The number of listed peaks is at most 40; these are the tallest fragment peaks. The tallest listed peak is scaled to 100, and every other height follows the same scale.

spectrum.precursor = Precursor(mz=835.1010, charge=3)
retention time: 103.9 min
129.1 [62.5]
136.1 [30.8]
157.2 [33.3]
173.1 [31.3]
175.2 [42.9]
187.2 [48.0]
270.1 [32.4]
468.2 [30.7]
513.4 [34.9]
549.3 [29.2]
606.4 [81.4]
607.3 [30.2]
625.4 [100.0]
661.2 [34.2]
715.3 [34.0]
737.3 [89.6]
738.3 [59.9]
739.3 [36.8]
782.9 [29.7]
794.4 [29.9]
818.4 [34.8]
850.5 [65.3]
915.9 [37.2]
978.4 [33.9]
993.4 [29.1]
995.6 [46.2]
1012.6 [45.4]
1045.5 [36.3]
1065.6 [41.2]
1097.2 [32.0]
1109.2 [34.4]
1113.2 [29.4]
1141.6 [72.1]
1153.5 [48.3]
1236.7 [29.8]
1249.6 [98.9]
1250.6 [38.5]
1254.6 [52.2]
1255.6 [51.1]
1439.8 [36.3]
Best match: GVDQLEKEIELPSSQLMGLFNR (confidence 0.99)
Elemental formula: C109H179N29O36S
Explained intensity: 59%
Bond coverage: 11 of 21
Neutral mass: 2502.281 Da
Interpreted peaks: 129.1 a2, 157.2 b2, 175.2 y1, 513.4 b5, 549.3 y4, 606.4 y5, 607.3 y5 iso1, 625.4 y11 2+, 737.3 y6, 794.4 y14-NH3 2+ or y14-H2O 2+, 850.5 y7, 978.4 y8 or b18 2+, 1012.6 b9, 1065.6 y9, 1141.6 b10, 1236.7 b11-H2O, 1249.6 y11, 1250.6 y11 iso1, 1254.6 b11, 1255.6 b11 iso1

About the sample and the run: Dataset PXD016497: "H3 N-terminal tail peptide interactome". Species of origin: Xenopus laevis. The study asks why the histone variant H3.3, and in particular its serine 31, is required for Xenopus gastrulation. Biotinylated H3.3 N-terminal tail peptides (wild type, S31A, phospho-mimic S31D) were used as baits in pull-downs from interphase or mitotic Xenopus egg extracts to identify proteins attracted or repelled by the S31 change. The sample: material: egg extract; extract: biotinylated H3.3 N-terminal tail peptide pull-down, streptavidin beads. The digestion used trypsin. Instrument used: Orbitrap Fusion. Fragmentation used: HCD. MS2 resolution: low (0.5 m/z tolerance).